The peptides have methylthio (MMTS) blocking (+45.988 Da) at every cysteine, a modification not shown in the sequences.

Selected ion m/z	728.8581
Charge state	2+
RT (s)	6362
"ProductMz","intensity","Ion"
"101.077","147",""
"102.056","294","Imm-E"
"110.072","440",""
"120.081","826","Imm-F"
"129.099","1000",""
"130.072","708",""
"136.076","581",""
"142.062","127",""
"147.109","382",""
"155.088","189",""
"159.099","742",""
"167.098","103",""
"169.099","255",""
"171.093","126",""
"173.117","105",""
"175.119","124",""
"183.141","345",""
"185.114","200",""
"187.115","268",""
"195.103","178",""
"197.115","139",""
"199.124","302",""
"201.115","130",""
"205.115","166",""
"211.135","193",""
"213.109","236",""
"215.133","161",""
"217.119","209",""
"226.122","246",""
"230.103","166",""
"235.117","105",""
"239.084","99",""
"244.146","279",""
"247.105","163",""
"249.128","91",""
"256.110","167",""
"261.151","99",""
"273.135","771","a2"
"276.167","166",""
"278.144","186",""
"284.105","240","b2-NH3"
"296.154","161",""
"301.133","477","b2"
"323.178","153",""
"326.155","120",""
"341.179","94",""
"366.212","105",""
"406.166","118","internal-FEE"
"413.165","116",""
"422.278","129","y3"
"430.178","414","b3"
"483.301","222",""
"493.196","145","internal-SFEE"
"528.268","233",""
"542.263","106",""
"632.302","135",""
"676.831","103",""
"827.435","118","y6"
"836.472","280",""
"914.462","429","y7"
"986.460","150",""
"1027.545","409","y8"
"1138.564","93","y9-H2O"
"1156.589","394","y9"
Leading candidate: NWEISFEEFKK
Probability correct: 99%
Also possible: none in contention
Modifications: none
Molecular formula: C69H97N15O20
Calculated monoisotopic mass: 1455.7034 Da
Error: -1.2 ppm
Matched intensity: 30%
Cleavages seen: 5 of 10
Protein match: Periplasmic nitrate reductase (napA, A8FLJ3)
Position in protein: 358-368
Organism: Campylobacter jejuni
Measured neutral mass: 1455.702 Da
Residues the ladder does not order: N1-W2, F6-E8, F9-K11

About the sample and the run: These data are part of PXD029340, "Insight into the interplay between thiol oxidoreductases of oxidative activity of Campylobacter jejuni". The biological material was derived from Campylobacter jejuni subsp. jejuni 81116. Sample details: strain: 81116; genome: CP000814; material: cells; extract: periplasmic proteins (osmotic shock, TCA precipitation); medium: BHI with 5% fetal bovine serum; time: 16-18 h; setting: microaerobic, 37 °C. Peptides were generated by digestion with trypsin. Instrument used: Q Exactive.